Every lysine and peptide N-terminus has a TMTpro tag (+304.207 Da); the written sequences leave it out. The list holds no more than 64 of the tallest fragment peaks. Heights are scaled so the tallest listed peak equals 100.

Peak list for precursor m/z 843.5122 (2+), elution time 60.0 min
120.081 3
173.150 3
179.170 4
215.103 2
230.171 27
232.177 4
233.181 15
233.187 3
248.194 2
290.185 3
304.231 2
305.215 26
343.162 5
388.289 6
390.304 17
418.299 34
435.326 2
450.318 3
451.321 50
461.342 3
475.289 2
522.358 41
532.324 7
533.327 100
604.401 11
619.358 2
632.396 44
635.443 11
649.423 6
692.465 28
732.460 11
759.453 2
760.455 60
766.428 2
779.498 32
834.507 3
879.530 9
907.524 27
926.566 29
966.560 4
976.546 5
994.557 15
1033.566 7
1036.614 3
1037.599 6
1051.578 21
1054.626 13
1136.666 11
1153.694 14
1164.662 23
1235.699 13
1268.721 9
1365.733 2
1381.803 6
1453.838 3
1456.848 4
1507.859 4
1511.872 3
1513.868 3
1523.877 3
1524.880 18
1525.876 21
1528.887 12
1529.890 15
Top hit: LDVQFSGLAK (0.99)
Modifications: only the fixed ones
Theoretical neutral mass: 1685.0009 Da
Error: +5.3 ppm
Explained intensity: 78%
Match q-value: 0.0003
Order not fixed by the main ion series: none
What each peak is: 120.081 is immonium F | 215.103 is int. DV | 305.215 is intact tag | 343.162 is int. DVQ | 390.304 is a1 | 418.299 is b1 | 451.321 is y1 | 522.358 is y2 | 533.327 is b2 | 604.401 is a3 | 632.396 is b3 | 635.443 is y3 | 692.465 is y4 | 732.460 is a4 | 760.455 is b4 | 779.498 is y5 | 834.507 is parent-H2O 2+ | 879.530 is a5 | 907.524 is b5 | 926.566 is y6 | 966.560 is a6 | 976.546 is b6-H2O | 994.557 is b6 | 1033.566 is b7-H2O | 1036.614 is y7-H2O | 1037.599 is y7-NH3 | 1051.578 is b7 | 1054.626 is y7 | 1136.666 is y8-NH3 | 1153.694 is y8 | 1164.662 is b8 | 1235.699 is b9 | 1268.721 is y9

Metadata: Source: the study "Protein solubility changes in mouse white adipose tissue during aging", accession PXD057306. The sample under study is from Mus musculus. Tissue fractions run on short SDS gels, in-gel trypsin digestion, 18-plex TMT labeling, pooling, basic pH reverse phase fractionation; nano C18 90 min gradient, Q Exactive HF data-dependent HCD MS/MS. The proteins were cleaved with trypsin. Which instrument and fragmentation? Q Exactive HF and HCD.